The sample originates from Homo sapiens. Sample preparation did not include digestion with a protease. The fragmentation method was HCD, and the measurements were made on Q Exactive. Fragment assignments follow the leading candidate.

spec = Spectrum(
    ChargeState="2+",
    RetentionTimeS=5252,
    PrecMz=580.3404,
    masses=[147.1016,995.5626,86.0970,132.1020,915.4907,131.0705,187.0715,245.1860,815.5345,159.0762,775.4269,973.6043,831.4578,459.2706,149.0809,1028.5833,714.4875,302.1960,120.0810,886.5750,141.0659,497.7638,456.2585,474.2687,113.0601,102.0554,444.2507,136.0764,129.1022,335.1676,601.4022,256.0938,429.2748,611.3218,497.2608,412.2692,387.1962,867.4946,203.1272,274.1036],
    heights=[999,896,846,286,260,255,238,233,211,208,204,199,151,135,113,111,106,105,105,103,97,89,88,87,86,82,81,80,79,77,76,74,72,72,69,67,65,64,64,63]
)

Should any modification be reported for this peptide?
Nope.

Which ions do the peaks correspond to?
* 132.1020 = y1
* 245.1860 = y2
* 601.4022 = y5
* 714.4875 = y6
* 815.5345 = y7
* 886.5750 = y8
* 973.6043 = y9
* 187.0715 = b2
* 274.1036 = b3
* 915.4907 = b9
* 1028.5833 = b10
* 256.0938 = b3-H2O
* 159.0762 = a2
* 86.0970 = immonium L/I
* 102.0554 = immonium E

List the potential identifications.
#1 GESATLRSLLL, probability 0.99

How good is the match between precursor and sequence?
The theoretical value, m/z 580.3377, yields a relative error of +4.7 ppm.